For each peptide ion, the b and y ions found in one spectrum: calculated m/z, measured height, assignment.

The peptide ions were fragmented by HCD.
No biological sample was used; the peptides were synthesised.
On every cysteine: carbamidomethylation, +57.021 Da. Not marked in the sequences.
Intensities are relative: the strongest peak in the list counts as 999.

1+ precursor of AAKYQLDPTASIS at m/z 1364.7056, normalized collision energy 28
1259.66 227 (b12)
1222.63 61 (y11)
1146.58 165 (b11)
1094.54 34 (y10)
1059.55 218 (b10)
988.51 83 (b9)
931.47 38 (y9)
887.46 18 (b8)
790.41 999 (b7)
690.33 41 (y7)
675.38 278 (b6)
575.30 201 (y6)
562.30 150 (b5)
434.24 102 (b4)
271.18 50 (b3)

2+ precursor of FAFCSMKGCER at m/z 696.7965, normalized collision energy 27
1174.48 254 (y9)
1027.41 321 (y8)
872.38 41 (b7)
867.38 435 (y7)
780.35 229 (y6)
649.31 226 (y5)
623.26 418 (y10^2)
587.74 999 (y9^2)
521.21 360 (y4)
514.21 401 (y8^2)
366.18 131 (b3)
304.16 29 (y2)
219.11 243 (b2)
175.12 119 (y1)

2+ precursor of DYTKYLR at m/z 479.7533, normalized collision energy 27
843.47 6 (y6)
784.39 19 (b6)
680.41 999 (y5)
671.30 24 (b5)
579.36 526 (y4)
508.24 13 (b4)
451.27 554 (y3)
422.24 639 (y6^2)
380.15 95 (b3)
340.71 450 (y5^2)
290.18 64 (y4^2)
288.20 91 (y2)
279.10 302 (b2)
175.12 112 (y1)

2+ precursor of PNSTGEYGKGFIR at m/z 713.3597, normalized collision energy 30
1328.66 418 (y12)
1251.60 48 (b12)
1214.62 999 (y11)
1138.52 49 (b11)
1127.58 574 (y10)
1026.54 974 (y9)
969.52 240 (y8)
934.43 85 (b9)
840.47 665 (y7)
749.31 67 (b7)
677.41 588 (y6)
664.83 599 (y12^2)
620.39 156 (y5)
607.81 523 (y11^2)
586.25 120 (b6)
564.30 117 (y10^2)
513.77 147 (y9^2)
492.29 423 (y4)
435.27 84 (y3)
420.74 48 (y7^2)
400.18 83 (b4)
299.14 374 (b3)
288.20 81 (y2)
212.10 918 (b2)
175.12 326 (y1)

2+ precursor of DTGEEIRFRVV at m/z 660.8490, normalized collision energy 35
1104.62 5 (y9)
948.44 9 (b8)
801.37 24 (b7)
789.51 5 (y6)
676.43 7 (y5)
645.27 10 (b6)
603.34 999 (y10^2)
602.31 41 (b10^2)
552.78 146 (b9^2)
532.19 31 (b5)
524.30 17 (y8^2)
520.32 100 (y4)
459.78 110 (y7^2)
403.15 33 (b4)
395.26 195 (y6^2)
373.26 35 (y3)
338.72 12 (y5^2)
274.10 17 (b3)
217.15 31 (y2)
217.08 68 (b2)
118.09 17 (y1)

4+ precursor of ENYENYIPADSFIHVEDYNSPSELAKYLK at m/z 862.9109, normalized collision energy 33
1892.94 52 (y16)
1656.81 92 (y14)
1527.77 55 (y13)
1412.74 57 (y12)
1262.12 540 (y22^2)
1249.68 68 (y11)
1178.08 105 (y20^2)
1135.64 192 (y10)
1120.57 95 (y19^2)
1077.05 45 (y18^2)
1048.60 535 (y9)
1003.52 97 (y17^2)
951.55 198 (y8)
946.97 206 (y16^2)
879.45 69 (y23^3)
878.44 67 (y15^2)
864.52 95 (y7)
841.75 356 (y22^3)
813.30 165 (b6)
764.39 39 (y13^2)
735.48 160 (y6)
650.24 77 (b5)
622.39 203 (y5)
568.32 179 (y10^2)
551.36 238 (y4)
536.20 98 (b4)
524.81 510 (y9^2)
476.28 48 (y8^2)
423.26 241 (y3)
407.16 841 (b3)
260.20 138 (y2)
244.09 999 (b2)
147.11 216 (y1)

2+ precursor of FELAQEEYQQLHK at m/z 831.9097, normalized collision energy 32
1516.71 5 (b12)
1515.74 5 (y12)
1386.70 73 (y11)
1273.62 237 (y10)
1266.56 6 (b10)
1202.58 152 (y9)
1138.51 5 (b9)
1074.52 290 (y8)
1010.45 9 (b8)
945.48 193 (y7)
847.38 15 (b7)
816.44 170 (y6)
758.38 17 (y12^2)
718.34 20 (b6)
693.85 80 (y11^2)
653.37 78 (y5)
637.31 91 (y10^2)
601.79 35 (y9^2)
589.30 22 (b5)
537.76 10 (y8^2)
525.31 85 (y4)
473.24 11 (y7^2)
461.24 84 (b4)
408.72 6 (y6^2)
397.26 100 (y3)
390.20 327 (b3)
284.17 247 (y2)
277.12 999 (b2)
147.11 62 (y1)

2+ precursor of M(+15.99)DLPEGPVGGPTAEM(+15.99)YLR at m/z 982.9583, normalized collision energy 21
1589.76 285 (y15)
1363.67 140 (y13)
1306.65 159 (y12)
1167.54 31 (b12)
1110.52 180 (y10)
1053.50 71 (y9)
996.48 63 (y8)
969.43 46 (b10)
912.41 48 (b9)
855.39 86 (b8)
851.93 158 (y16^2)
795.39 999 (y15^2)
727.34 43 (y5)
682.34 28 (y13^2)
659.27 43 (b6)
653.83 19 (y12^2)
602.25 39 (b5)
598.30 21 (y4)
451.27 22 (y3)
376.15 256 (b3)
288.20 27 (y2)
263.07 95 (b2)
175.12 53 (y1)

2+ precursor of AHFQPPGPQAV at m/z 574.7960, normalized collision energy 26
1031.51 102 (b10)
960.47 390 (b9)
832.41 39 (b8)
735.36 494 (b7)
678.34 70 (b6)
665.36 898 (y7)
581.28 106 (b5)
568.31 117 (y6)
516.26 586 (b10^2)
484.23 999 (b4)
480.74 341 (b9^2)
471.26 60 (y5)
416.71 106 (b8^2)
414.23 98 (y4)
368.18 86 (b7^2)
356.17 210 (b3)
209.10 257 (b2)
189.12 257 (y2)
118.09 118 (y1)

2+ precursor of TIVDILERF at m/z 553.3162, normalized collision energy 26
1004.58 9 (y8)
940.55 13 (b8)
891.49 999 (y7)
792.43 403 (y6)
784.45 1 (b7)
677.40 140 (y5)
655.40 10 (b6)
564.31 196 (y4)
542.32 31 (b5)
502.79 8 (y8^2)
470.78 24 (b8^2)
451.23 96 (y3)
446.25 61 (y7^2)
429.23 77 (b4)
396.72 1 (y6^2)
339.20 7 (y5^2)
322.19 30 (y2)
314.21 77 (b3)
215.14 544 (b2)
166.09 15 (y1)